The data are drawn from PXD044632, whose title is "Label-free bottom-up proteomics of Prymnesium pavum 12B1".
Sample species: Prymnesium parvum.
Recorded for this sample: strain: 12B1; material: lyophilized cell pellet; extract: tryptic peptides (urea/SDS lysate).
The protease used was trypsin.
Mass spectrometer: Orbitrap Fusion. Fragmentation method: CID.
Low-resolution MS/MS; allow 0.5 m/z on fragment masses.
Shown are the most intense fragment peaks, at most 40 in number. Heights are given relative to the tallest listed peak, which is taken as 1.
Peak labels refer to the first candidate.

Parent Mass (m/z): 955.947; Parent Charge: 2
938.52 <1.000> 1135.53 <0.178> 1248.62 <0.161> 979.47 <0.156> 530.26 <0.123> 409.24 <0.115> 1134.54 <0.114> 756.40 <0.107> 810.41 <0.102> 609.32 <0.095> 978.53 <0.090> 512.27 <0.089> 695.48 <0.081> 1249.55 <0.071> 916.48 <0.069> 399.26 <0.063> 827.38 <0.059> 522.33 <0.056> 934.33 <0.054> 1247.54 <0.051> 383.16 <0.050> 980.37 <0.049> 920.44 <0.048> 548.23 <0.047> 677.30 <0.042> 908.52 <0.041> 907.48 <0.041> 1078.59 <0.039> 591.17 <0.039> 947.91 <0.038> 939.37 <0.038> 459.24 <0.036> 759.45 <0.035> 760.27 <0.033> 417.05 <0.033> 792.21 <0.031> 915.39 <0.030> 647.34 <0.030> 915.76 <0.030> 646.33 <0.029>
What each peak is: y10-H2O^2 at 530.26, b7-H2O at 646.33, b8-H2O at 759.45, y8 at 907.48, b10-H2O at 915.39, y9 at 978.53, y11 at 1134.54, y12 at 1247.54
Best hit: TTGAM(+15.99)SVLGVAC(+57.02)DETLGGR (60%)
Neutral mass: 1909.879 Da